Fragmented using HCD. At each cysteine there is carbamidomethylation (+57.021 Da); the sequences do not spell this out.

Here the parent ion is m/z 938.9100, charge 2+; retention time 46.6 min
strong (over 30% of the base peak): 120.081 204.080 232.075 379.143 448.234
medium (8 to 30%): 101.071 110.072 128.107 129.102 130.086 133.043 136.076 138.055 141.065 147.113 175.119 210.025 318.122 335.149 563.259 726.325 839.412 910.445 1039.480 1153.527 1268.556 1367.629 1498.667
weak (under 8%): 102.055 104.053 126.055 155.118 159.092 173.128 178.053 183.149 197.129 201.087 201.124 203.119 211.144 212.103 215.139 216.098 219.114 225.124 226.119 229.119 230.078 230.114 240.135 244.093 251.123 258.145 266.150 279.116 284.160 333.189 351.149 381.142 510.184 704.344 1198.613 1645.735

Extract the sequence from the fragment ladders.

Precursor record: m/z 938.9100 | charge 2+ | neutral mass 1875.805 Da.

From a start of water plus a proton (19.018), the y ions read from the C-terminal end:
y1 175.119: +156.101 = R
y2 335.149: +160.030 = C(+57.02)
y3 448.234: +113.085 = L/I
y4 563.259: +115.025 = D
y5 726.325: +163.066 = Y
y6 839.412: +113.087 = L/I
y7 910.445: +71.033 = A
y8 1039.480: +129.035 = E
y9 1153.527: +114.047 = N
y10 1268.556: +115.029 = D
y11 1367.629: +99.073 = V
y12 1498.667: +131.038 = M
y13 1645.735: +147.068 = F
MH+ - last y ion: 231.08 = maybe A + C(+57.02); order not shown

b ladder from the N-terminus, baseline proton = 1.007:
b2 232.075: +231.068 = maybe A + C(+57.02); order not shown
b3 379.143: +147.068 = F
b4 510.184: +131.041 = M

Together the steps give <231.068>FMVDNEALYDLCR, with each open stretch written as its mass. L = Leu or Ile.

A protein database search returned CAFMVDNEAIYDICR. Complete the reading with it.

Gap 231.068 -> C(+57.02)A (231.068)
Total: 1875.795 Da calculated, 1875.805 Da from the precursor.

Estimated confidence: 99%
Interpreted peaks: 175.119 -> y1 +R, 335.149 -> y2 +C, 448.234 -> y3 +I, 563.259 -> y4 +D, 726.325 -> y5 +Y, 839.412 -> y6 +I, 910.445 -> y7 +A, 1039.480 -> y8 +E, 1153.527 -> y9 +N, 1268.556 -> y10 +D, 1367.629 -> y11 +V, 1498.667 -> y12 +M, 1645.735 -> y13 +F, 232.075 -> b2 +CA, 379.143 -> b3 +F, 510.184 -> b4 +M, 318.122 -> y2-NH3, 133.043 -> a1, 204.080 -> a2, 351.149 -> a3, 201.087 -> internal EA, 201.124 -> internal DI-CO, 216.098 -> internal NE-CO, 219.114 -> internal AF, 229.119 -> internal DI, 230.078 -> internal DN, 244.093 -> internal NE, 251.123 -> internal FM-CO, 279.116 -> internal FM, 102.055 -> E immonium, 104.053 -> M immonium, 120.081 -> F immonium, 136.076 -> Y immonium